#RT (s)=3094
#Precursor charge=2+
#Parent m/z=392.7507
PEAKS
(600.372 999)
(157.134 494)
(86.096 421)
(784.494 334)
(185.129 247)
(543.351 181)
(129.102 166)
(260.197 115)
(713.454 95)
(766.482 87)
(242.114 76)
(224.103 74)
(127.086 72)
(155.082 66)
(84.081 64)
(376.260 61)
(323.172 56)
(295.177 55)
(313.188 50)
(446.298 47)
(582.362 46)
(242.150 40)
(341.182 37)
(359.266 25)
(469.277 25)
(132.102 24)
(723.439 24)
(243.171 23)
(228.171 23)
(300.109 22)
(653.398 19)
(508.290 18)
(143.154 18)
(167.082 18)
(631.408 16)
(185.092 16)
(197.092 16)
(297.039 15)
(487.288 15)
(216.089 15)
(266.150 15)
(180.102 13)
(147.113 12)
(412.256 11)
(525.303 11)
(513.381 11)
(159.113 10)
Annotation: y1 +L at 132.102, y2 +K at 260.197, y3 +V at 359.266, y4 +S at 446.298, y5 +P at 543.351, y6 +G at 600.372, y7 +L at 713.454, b2 +AL at 185.129, b3 +G at 242.150, b6 +PSV at 525.303, b7 +K at 653.398, y2-NH3 at 243.171, y6-H2O at 582.362, a2 at 157.134, precursor at 784.494, internal-GP-CO at 127.086, internal-GP at 155.082, internal-PS-H2O at 167.082, internal-PS at 185.092, internal-GPS-H2O at 224.103, internal-VK at 228.171, internal-GPS at 242.114, internal-GPSV at 341.182, internal-PSVK at 412.256, Imm-K-NH3 at 84.081, Imm-L/I at 86.096
Assignment: ALGPSVKL
Estimated probability: 99%
Formula: C36H65N9O10; Calculated monoisotopic mass: 783.4854 Da; Error: +1.8 ppm; Explained intensity: 83%; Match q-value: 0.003; Taxon: Homo sapiens

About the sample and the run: Taxon: Homo sapiens. No protease was added before measurement. Mass spectrometer used: Orbitrap Fusion.